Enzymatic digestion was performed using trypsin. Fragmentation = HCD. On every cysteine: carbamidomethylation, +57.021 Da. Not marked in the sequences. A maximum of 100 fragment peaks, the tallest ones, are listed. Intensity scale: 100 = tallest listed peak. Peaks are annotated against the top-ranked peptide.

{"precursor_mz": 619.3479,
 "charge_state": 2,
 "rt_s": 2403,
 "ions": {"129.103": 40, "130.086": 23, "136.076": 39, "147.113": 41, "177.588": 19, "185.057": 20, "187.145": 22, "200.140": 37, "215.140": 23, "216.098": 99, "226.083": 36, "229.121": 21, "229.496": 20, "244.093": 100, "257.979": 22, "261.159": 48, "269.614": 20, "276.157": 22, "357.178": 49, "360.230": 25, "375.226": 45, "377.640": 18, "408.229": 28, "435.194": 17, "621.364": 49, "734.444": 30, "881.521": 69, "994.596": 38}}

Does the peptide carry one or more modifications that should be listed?
The answer is no.

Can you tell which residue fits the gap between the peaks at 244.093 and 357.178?
Measured gap 113.085 versus residue mass 113.084: a match to leucine or isoleucine (L/I).

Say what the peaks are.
[(147.113, "y1 +K"), (276.157, "y2 +E"), (375.226, "y3 +V"), (621.364, "y5 +FV"), (734.444, "y6 +L"), (881.521, "y7 +F"), (994.596, "y8 +L"), (244.093, "b2 +NE"), (357.178, "b3 +L"), (129.103, "y1-H2O"), (130.086, "y1-NH3"), (226.083, "b2-H2O"), (216.098, "a2"), (229.121, "int(VE)"), (261.159, "int(LF)"), (360.230, "int(LFV)"), (408.229, "int(FLF)")]

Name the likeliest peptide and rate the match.
NELFLFVVEK - confident

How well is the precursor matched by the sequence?
The theoretical m/z is 619.3450, which gives an error of +4.7 ppm.

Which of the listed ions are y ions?
y1, y2, y3, y5, y6, y7 and y8.